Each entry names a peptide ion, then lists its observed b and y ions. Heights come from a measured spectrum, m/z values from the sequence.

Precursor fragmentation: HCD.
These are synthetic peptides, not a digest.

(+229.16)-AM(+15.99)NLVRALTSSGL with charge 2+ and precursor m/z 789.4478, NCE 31
    mass_to_charge=723.900; ab=999; ann=b12 2+
    mass_to_charge=301.207; ab=859; ann=b1
    mass_to_charge=651.874; ab=789; ann=b10 2+
    mass_to_charge=695.390; ab=699; ann=b11 2+
    mass_to_charge=774.438; ab=629; ann=b5
    mass_to_charge=557.834; ab=460; ann=b8 2+
    mass_to_charge=1130.653; ab=410; ann=y11
    mass_to_charge=804.457; ab=400; ann=y8
    mass_to_charge=608.358; ab=380; ann=b9 2+
    mass_to_charge=465.773; ab=360; ann=b6 2+
    mass_to_charge=189.123; ab=330; ann=y2
    mass_to_charge=276.155; ab=310; ann=y3
    mass_to_charge=675.370; ab=310; ann=b4
    mass_to_charge=1277.688; ab=300; ann=y12
    mass_to_charge=464.235; ab=290; ann=y5
    mass_to_charge=903.526; ab=280; ann=y9
    mass_to_charge=363.187; ab=220; ann=y4
    mass_to_charge=1016.610; ab=210; ann=y10
    mass_to_charge=448.243; ab=180; ann=b2
    mass_to_charge=501.292; ab=170; ann=b7 2+
    mass_to_charge=1114.660; ab=160; ann=b8
    mass_to_charge=562.286; ab=130; ann=b3
    mass_to_charge=132.102; ab=110; ann=y1
    mass_to_charge=1215.708; ab=100; ann=b9

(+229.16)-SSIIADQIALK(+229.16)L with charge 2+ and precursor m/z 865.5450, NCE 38
    mass_to_charge=517.318; ab=999; ann=b3
    mass_to_charge=816.466; ab=799; ann=b6
    mass_to_charge=404.234; ab=769; ann=b2
    mass_to_charge=630.402; ab=709; ann=b4
    mass_to_charge=673.481; ab=559; ann=y4
    mass_to_charge=489.360; ab=539; ann=y2
    mass_to_charge=944.525; ab=490; ann=b7
    mass_to_charge=602.444; ab=440; ann=y3
    mass_to_charge=317.202; ab=350; ann=b1
    mass_to_charge=914.624; ab=320; ann=y6
    mass_to_charge=799.998; ab=310; ann=b11 2+
    mass_to_charge=701.440; ab=300; ann=b5
    mass_to_charge=1100.688; ab=270; ann=y8
    mass_to_charge=1128.646; ab=260; ann=b9
    mass_to_charge=1057.609; ab=240; ann=b8
    mass_to_charge=1029.651; ab=200; ann=y7
    mass_to_charge=786.565; ab=180; ann=y5
    mass_to_charge=1213.772; ab=160; ann=y9
    mass_to_charge=1241.730; ab=100; ann=b10
    mass_to_charge=1413.888; ab=40; ann=y11
    mass_to_charge=1326.856; ab=20; ann=y10

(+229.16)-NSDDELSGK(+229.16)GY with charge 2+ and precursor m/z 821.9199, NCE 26
    mass_to_charge=661.299; ab=999; ann=b4
    mass_to_charge=982.541; ab=839; ann=y7
    mass_to_charge=546.272; ab=789; ann=b3
    mass_to_charge=740.414; ab=699; ann=y5
    mass_to_charge=702.872; ab=669; ann=b9 2+
    mass_to_charge=1097.568; ab=589; ann=y8
    mass_to_charge=790.342; ab=410; ann=b5
    mass_to_charge=731.383; ab=390; ann=b10 2+
    mass_to_charge=853.498; ab=330; ann=y6
    mass_to_charge=903.426; ab=300; ann=b6
    mass_to_charge=344.213; ab=240; ann=b1
    mass_to_charge=1299.627; ab=230; ann=y10
    mass_to_charge=653.382; ab=220; ann=y4
    mass_to_charge=990.458; ab=190; ann=b7
    mass_to_charge=431.245; ab=100; ann=b2
    mass_to_charge=596.361; ab=90; ann=y3
    mass_to_charge=1212.595; ab=90; ann=y9
    mass_to_charge=1047.479; ab=60; ann=b8

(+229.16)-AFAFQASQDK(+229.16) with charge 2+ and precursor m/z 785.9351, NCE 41
    mass_to_charge=301.207; ab=999; ann=b1
    mass_to_charge=448.276; ab=889; ann=b2
    mass_to_charge=519.313; ab=769; ann=b3
    mass_to_charge=376.276; ab=709; ann=y1
    mass_to_charge=491.303; ab=350; ann=y2
    mass_to_charge=666.381; ab=320; ann=b4
    mass_to_charge=794.440; ab=280; ann=b5
    mass_to_charge=706.393; ab=200; ann=y4
    mass_to_charge=865.477; ab=90; ann=b6
    mass_to_charge=619.361; ab=80; ann=y3
    mass_to_charge=1052.557; ab=50; ann=y7
    mass_to_charge=905.489; ab=40; ann=y6
    mass_to_charge=952.509; ab=40; ann=b7
    mass_to_charge=1123.594; ab=30; ann=y8
    mass_to_charge=1195.594; ab=20; ann=b9
    mass_to_charge=1270.663; ab=20; ann=y9

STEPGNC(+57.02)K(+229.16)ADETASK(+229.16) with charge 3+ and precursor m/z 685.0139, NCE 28
    mass_to_charge=868.456; ab=999; ann=y12 2+
    mass_to_charge=534.345; ab=266; ann=y3
    mass_to_charge=463.308; ab=233; ann=y2
    mass_to_charge=635.393; ab=200; ann=y4
    mass_to_charge=734.398; ab=133; ann=y9 2+
    mass_to_charge=764.435; ab=133; ann=y5
    mass_to_charge=376.276; ab=100; ann=y1
    mass_to_charge=654.382; ab=100; ann=y8 2+
    mass_to_charge=791.419; ab=100; ann=y10 2+
    mass_to_charge=819.930; ab=100; ann=y11 2+
    mass_to_charge=879.462; ab=100; ann=y6
    mass_to_charge=932.977; ab=100; ann=y13 2+
    mass_to_charge=189.087; ab=67; ann=b2
    mass_to_charge=645.303; ab=67; ann=b10 2+
    mass_to_charge=709.825; ab=67; ann=b11 2+
    mass_to_charge=760.348; ab=67; ann=b12 2+
    mass_to_charge=950.499; ab=67; ann=y7
    mass_to_charge=318.130; ab=33; ann=b3
    mass_to_charge=552.271; ab=33; ann=b8 2+
    mass_to_charge=587.790; ab=33; ann=b9 2+
    mass_to_charge=795.867; ab=33; ann=b13 2+

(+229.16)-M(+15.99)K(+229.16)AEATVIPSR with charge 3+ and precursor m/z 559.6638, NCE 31
    mass_to_charge=175.119; ab=999; ann=y1
    mass_to_charge=659.894; ab=999; ann=b8 2+
    mass_to_charge=603.352; ab=865; ann=b7 2+
    mass_to_charge=571.356; ab=775; ann=y5
    mass_to_charge=467.775; ab=492; ann=b4 2+
    mass_to_charge=650.893; ab=492; ann=y10 2+
    mass_to_charge=743.441; ab=462; ann=y7
    mass_to_charge=553.818; ab=388; ann=b6 2+
    mass_to_charge=359.204; ab=343; ann=y3
    mass_to_charge=751.936; ab=239; ann=b10 2+
    mass_to_charge=672.404; ab=224; ann=y6
    mass_to_charge=503.294; ab=209; ann=b5 2+
    mass_to_charge=943.521; ab=179; ann=y9
    mass_to_charge=472.288; ab=164; ann=y4
    mass_to_charge=403.254; ab=149; ann=b3 2+
    mass_to_charge=367.735; ab=134; ann=b2 2+
    mass_to_charge=872.484; ab=134; ann=y8
    mass_to_charge=377.206; ab=75; ann=b1
    mass_to_charge=286.182; ab=30; ann=y5 2+
    mass_to_charge=708.420; ab=30; ann=b9 2+
    mass_to_charge=1205.696; ab=30; ann=b7
    mass_to_charge=262.151; ab=15; ann=y2

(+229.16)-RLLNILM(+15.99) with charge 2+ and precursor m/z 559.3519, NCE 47
    mass_to_charge=363.745; ab=999; ann=b4 2+
    mass_to_charge=726.482; ab=649; ann=b4
    mass_to_charge=166.053; ab=360; ann=y1
    mass_to_charge=386.271; ab=190; ann=b1
    mass_to_charge=420.287; ab=170; ann=b5 2+
    mass_to_charge=612.439; ab=120; ann=b3
    mass_to_charge=279.137; ab=70; ann=y2
    mass_to_charge=499.355; ab=60; ann=b2
    mass_to_charge=839.566; ab=50; ann=b5
    mass_to_charge=476.829; ab=30; ann=b6 2+

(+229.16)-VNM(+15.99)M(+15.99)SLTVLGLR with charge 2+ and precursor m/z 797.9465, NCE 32
    mass_to_charge=329.239; ab=999; ann=b1
    mass_to_charge=175.119; ab=729; ann=y1
    mass_to_charge=443.282; ab=310; ann=b2
    mass_to_charge=771.509; ab=270; ann=y7
    mass_to_charge=858.541; ab=250; ann=y8
    mass_to_charge=557.377; ab=220; ann=y5
    mass_to_charge=1266.654; ab=190; ann=y11
    mass_to_charge=1137.585; ab=140; ann=b8
    mass_to_charge=458.309; ab=130; ann=y4
    mass_to_charge=1005.576; ab=130; ann=y9
    mass_to_charge=658.425; ab=120; ann=y6
    mass_to_charge=1038.516; ab=120; ann=b7
    mass_to_charge=1250.669; ab=120; ann=b9
    mass_to_charge=1420.774; ab=80; ann=b11
    mass_to_charge=288.203; ab=70; ann=y2
    mass_to_charge=345.224; ab=70; ann=y3
    mass_to_charge=590.317; ab=70; ann=b3

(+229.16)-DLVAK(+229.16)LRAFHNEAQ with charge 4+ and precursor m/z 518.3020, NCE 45
    mass_to_charge=537.336; ab=999; ann=b10 3+
    mass_to_charge=147.076; ab=797; ann=y1
    mass_to_charge=491.650; ab=784; ann=b9 3+
    mass_to_charge=575.351; ab=557; ann=b11 3+
    mass_to_charge=345.197; ab=455; ann=b1
    mass_to_charge=418.948; ab=341; ann=b7 3+
    mass_to_charge=493.326; ab=341; ann=b5 2+
    mass_to_charge=458.281; ab=316; ann=b2
    mass_to_charge=442.627; ab=228; ann=b8 3+
    mass_to_charge=218.114; ab=190; ann=y2
    mass_to_charge=557.350; ab=190; ann=b3
    mass_to_charge=736.971; ab=177; ann=b9 2+
    mass_to_charge=549.868; ab=139; ann=b6 2+
    mass_to_charge=618.365; ab=101; ann=b12 3+
    mass_to_charge=628.387; ab=76; ann=b4
    mass_to_charge=663.437; ab=63; ann=b8 2+
    mass_to_charge=627.919; ab=51; ann=b7 2+
    mass_to_charge=805.501; ab=38; ann=b10 2+
    mass_to_charge=862.522; ab=13; ann=b11 2+

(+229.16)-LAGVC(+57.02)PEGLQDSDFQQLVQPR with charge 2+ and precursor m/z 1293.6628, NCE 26
    mass_to_charge=730.412; ab=999; ann=b5
    mass_to_charge=570.381; ab=839; ann=b4
    mass_to_charge=1217.627; ab=659; ann=y10
    mass_to_charge=1015.568; ab=629; ann=y8
    mass_to_charge=272.172; ab=509; ann=y2
    mass_to_charge=400.230; ab=500; ann=y3
    mass_to_charge=1369.698; ab=480; ann=b11
    mass_to_charge=414.291; ab=410; ann=b2
    mass_to_charge=956.507; ab=400; ann=b7
    mass_to_charge=343.254; ab=390; ann=b1
    mass_to_charge=1571.757; ab=190; ann=b13
    mass_to_charge=471.313; ab=180; ann=b3
    mass_to_charge=1126.613; ab=180; ann=b9
    mass_to_charge=1630.818; ab=170; ann=y14
    mass_to_charge=1856.914; ab=150; ann=y16
    mass_to_charge=499.299; ab=130; ann=y4
    mass_to_charge=612.383; ab=130; ann=y5
    mass_to_charge=1122.539; ab=110; ann=y20 2+
    mass_to_charge=740.441; ab=100; ann=y6
    mass_to_charge=1460.713; ab=100; ann=y12
    mass_to_charge=1254.671; ab=90; ann=b10
    mass_to_charge=1332.654; ab=90; ann=y11
    mass_to_charge=868.500; ab=80; ann=y7
    mass_to_charge=1008.976; ab=80; ann=y17 2+
    mass_to_charge=928.961; ab=70; ann=y16 2+
    mass_to_charge=1130.595; ab=60; ann=y9
    mass_to_charge=1013.529; ab=50; ann=b8
    mass_to_charge=1087.021; ab=50; ann=y19 2+
    mass_to_charge=175.119; ab=30; ann=y1
    mass_to_charge=1456.730; ab=30; ann=b12

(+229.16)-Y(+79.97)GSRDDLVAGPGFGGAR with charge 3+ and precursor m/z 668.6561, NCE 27
    mass_to_charge=502.208; ab=999; ann=b6 2+
    mass_to_charge=608.284; ab=350; ann=b8 2+
    mass_to_charge=643.803; ab=280; ann=b9 2+
    mass_to_charge=1001.553; ab=270; ann=y11
    mass_to_charge=789.400; ab=220; ann=y9
    mass_to_charge=444.694; ab=200; ann=b5 2+
    mass_to_charge=558.750; ab=180; ann=b7 2+
    mass_to_charge=672.313; ab=180; ann=b10 2+
    mass_to_charge=718.363; ab=180; ann=y8
    mass_to_charge=888.469; ab=120; ann=y10
    mass_to_charge=661.342; ab=90; ann=y7
    mass_to_charge=387.181; ab=70; ann=b4 2+
    mass_to_charge=915.425; ab=60; ann=b16 2+
    mass_to_charge=175.119; ab=50; ann=y1
    mass_to_charge=331.174; ab=50; ann=y7 2+
    mass_to_charge=1116.580; ab=50; ann=y12
    mass_to_charge=822.885; ab=40; ann=b13 2+
    mass_to_charge=360.199; ab=30; ann=y4
    mass_to_charge=749.350; ab=30; ann=b12 2+